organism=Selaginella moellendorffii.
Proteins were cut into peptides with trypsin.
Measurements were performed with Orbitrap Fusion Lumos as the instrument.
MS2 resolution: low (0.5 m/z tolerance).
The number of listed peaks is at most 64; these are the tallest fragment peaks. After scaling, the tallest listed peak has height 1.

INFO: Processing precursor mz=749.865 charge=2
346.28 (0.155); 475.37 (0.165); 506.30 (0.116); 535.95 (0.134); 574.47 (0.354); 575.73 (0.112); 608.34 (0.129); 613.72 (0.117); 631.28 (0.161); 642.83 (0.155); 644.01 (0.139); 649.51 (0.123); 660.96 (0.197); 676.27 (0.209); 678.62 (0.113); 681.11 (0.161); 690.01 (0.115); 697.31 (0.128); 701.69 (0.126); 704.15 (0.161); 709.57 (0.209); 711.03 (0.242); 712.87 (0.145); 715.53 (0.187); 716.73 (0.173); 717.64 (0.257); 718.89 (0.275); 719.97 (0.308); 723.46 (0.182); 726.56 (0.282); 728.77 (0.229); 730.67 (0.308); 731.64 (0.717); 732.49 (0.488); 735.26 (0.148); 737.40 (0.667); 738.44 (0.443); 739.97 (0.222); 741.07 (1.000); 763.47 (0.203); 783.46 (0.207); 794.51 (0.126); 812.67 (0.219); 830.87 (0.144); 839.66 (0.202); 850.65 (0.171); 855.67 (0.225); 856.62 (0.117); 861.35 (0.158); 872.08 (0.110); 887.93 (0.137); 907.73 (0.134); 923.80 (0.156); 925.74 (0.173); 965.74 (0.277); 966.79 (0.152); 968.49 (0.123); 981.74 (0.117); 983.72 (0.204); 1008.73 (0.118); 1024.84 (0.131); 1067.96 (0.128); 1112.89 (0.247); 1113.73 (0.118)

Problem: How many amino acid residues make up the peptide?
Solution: The peptide has 13 residues.

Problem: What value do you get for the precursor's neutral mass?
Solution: By the relation M = (m/z − 1.00728) × 2, M is 1497.715 Da.

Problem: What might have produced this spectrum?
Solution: SGELFDYIVENGR
Estimated confidence: confident, 99%
Lower-ranked matches: -

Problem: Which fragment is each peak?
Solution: 346.28 y3; 475.37 y4; 574.47 y5; 850.65 y7; 965.74 y8; 1112.89 y9; 613.72 y10^2; 649.51 b6; 812.67 b7; 925.74 b8; 1024.84 b9; 794.51 b7-H2O; 907.73 b8-H2O; 741.07 parent-H2O^2; 966.79 y8 M+1; 1113.73 y9 M+1

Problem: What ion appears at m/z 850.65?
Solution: For m/z 850.65, the assignment is y7: the last 7 residues (YIVENGR), charge 1+.

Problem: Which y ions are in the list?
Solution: y3, y4, y5, y7, y8, y9 and y10.

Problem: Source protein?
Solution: non-specific serine/threonine protein kinase (SELMODRAFT_233667, D8SCV6), residues 100 to 112 (shared; other genes: 1).